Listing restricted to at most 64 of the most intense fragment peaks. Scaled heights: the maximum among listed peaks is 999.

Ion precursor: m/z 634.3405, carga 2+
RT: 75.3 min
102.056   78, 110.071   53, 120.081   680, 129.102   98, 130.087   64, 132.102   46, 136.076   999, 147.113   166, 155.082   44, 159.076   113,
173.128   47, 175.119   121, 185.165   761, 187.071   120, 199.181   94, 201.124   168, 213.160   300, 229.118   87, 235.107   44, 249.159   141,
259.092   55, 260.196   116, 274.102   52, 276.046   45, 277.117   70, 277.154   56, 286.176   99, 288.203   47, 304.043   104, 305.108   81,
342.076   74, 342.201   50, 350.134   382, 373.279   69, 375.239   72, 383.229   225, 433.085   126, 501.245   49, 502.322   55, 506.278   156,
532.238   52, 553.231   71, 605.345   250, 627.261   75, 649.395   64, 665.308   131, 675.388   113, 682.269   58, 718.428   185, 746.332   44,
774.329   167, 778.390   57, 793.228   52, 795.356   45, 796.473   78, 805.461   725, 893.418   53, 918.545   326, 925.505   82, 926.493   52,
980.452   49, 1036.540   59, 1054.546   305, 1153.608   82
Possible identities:
#1 DAYLSLVMSIR - 99%
Modifications: none
Chemical formula: C56H94N14O17S
Calculated mass: 1266.6642 Da
Error: +1.8 ppm
Cleavages seen: 9 of 10
From protein: Annexin (PSYICH_LOCUS1596, A0A9P0CGE6)
Taxon: Psylliodes chrysocephalus
Stretches of unproven order: D1-A2
Interpreted peaks: 136.076: Imm-Y, 159.076: a2, 175.119: y1, 187.071: b2, 288.203: y2, 350.134: b3, 375.239: y3, 506.278: y4, 532.238: b5-H2O, 605.345: y5, 718.428: y6, 805.461: y7, 918.545: y8

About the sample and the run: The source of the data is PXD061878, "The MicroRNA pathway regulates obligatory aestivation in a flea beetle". Species: Psylliodes chrysocephalus. The digesting enzyme was trypsin. Setup: Q Exactive, HCD.